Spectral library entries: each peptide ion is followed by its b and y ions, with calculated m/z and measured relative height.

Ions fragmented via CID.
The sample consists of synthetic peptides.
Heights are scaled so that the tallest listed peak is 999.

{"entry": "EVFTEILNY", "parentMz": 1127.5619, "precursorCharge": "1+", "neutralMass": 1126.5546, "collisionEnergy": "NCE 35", "productMz": [477.2344,522.2922,606.2770,651.3348,719.3610,752.3825,832.4451,899.4509,946.4880], "abundance": [30,40,210,40,899,80,999,110,719], "annotation": ["b4","y4","b5","y5","b6","y6","b7","y7","b8"]}

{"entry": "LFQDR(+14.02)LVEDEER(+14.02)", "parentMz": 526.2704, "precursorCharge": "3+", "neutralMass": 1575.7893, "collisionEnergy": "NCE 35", "productMz": [189.1346,261.1598,318.1772,337.6847,389.2183,394.2267,395.6825,443.7609,447.2198,452.2245,504.2453,508.2822,537.2829,562.2467,565.7957,594.7964,630.3170,658.8257,674.3621,691.2893,732.3599,787.4461,790.3577,886.5145], "abundance": [30,90,30,20,20,60,30,190,40,20,40,200,20,100,20,100,10,999,30,270,100,50,40,30], "annotation": ["y1","b2","y2","b5++","b3","b6++","y6++","b7++","y3","y7++","b4","b8++","y8++","y4","b9++","y9++","b10++","y10++","b5","y5","y11++","b6","y6","b7"]}

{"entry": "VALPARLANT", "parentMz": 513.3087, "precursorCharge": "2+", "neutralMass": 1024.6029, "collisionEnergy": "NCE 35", "productMz": [171.1128,234.1084,284.1969,371.7140,396.7581,418.2296,428.2560,452.2867,453.7796,463.7745,574.3307,608.3879,645.3679,721.4719,742.4206,792.5090,855.5047,906.5519,926.5418], "abundance": [90,30,220,370,30,20,589,30,200,20,20,20,30,30,999,130,90,30,10], "annotation": ["b2","y2","b3","y7++","b8++","y4","y8++","b5","b9++","y9++","y5","b6","y6","b7","y7","b8","y8","b9","y9"]}

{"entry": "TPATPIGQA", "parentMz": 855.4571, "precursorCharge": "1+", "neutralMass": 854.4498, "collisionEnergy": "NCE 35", "productMz": [275.1350,371.1925,388.2191,468.2453,485.2718,581.3293,586.3195,638.3508,657.3566,754.4094,766.4094], "abundance": [20,40,10,30,999,170,300,50,30,50,200], "annotation": ["y3","b4","y4","b5","y5","b6","y6","b7","y7","y8","b8"]}

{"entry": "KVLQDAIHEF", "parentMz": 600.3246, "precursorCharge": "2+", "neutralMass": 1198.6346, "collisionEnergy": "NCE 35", "productMz": [228.1707,295.1288,341.2547,432.1878,453.2638,469.3133,486.7429,517.7851,545.2719,584.3402,616.3090,655.3774,731.3359,768.4614,859.3945,905.5203,972.4785,1071.5470], "abundance": [20,30,30,230,420,20,20,999,30,110,90,40,70,290,50,230,200,110], "annotation": ["b2","y2","b3","y3","b8++","b4","y8++","b9++","y4","b5","y5","b6","y6","b7","y7","b8","y8","y9"]}

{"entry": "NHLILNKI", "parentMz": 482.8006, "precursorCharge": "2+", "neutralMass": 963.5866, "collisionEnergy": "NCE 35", "productMz": [244.1656,252.1091,260.1969,357.2496,365.1932,374.2398,417.2532,425.7791,487.3239,591.3613,600.4079,705.4042,713.4920,833.4992], "abundance": [20,879,180,60,999,240,549,280,60,490,599,579,899,270], "annotation": ["y4++","b2","y2","y6++","b3","y3","b7++","y7++","y4","b5","y5","b6","y6","b7"]}

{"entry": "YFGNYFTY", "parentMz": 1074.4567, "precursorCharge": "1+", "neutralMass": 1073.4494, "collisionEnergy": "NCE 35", "productMz": [311.1390,368.1605,430.1973,482.2034,593.2606,645.2667,707.3035,764.3250,792.3351,893.3828,911.3934], "abundance": [20,10,10,190,30,470,40,170,420,999,60], "annotation": ["b2","b3","y3","b4","y4","b5","y5","y6","b6","b7","y7"]}

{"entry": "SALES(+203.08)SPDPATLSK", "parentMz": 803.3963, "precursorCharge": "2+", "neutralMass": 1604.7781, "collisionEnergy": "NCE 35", "productMz": [234.1448,272.1605,347.2289,401.2031,448.2766,616.3665,667.8197,691.3145,724.3618,731.3934,828.4462,915.4782,990.4262,1205.5896,1259.5637,1334.6322,1459.6798], "abundance": [40,40,50,190,90,240,20,20,70,40,999,400,60,90,20,20,10], "annotation": ["y2","b3","y3","b4","y4","y6","y11++","b5","y12++","y7","y8","y9","b8","y10","b11","y11","b13"]}

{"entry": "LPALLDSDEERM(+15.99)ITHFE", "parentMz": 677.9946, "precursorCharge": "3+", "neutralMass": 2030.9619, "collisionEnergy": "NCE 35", "productMz": [211.1441,282.1812,295.1288,395.2653,432.1878,508.3493,533.2354,539.7529,604.2742,620.3144,623.3763,646.3195,693.8321,705.3037,750.3741,762.8172,819.3593,825.4352,869.4274,875.9012,911.4198,954.4778,959.9462], "abundance": [20,102,61,102,41,61,61,82,163,61,61,20,20,224,20,510,795,41,143,571,999,20,285], "annotation": ["b2","b3","y2","b4","y3","b5","y4","y8++","y9++","b11++","b6","y5","b12++","y11++","b13++","y12++","y13++","b8","b15++","y14++","y15++","b9","y16++"]}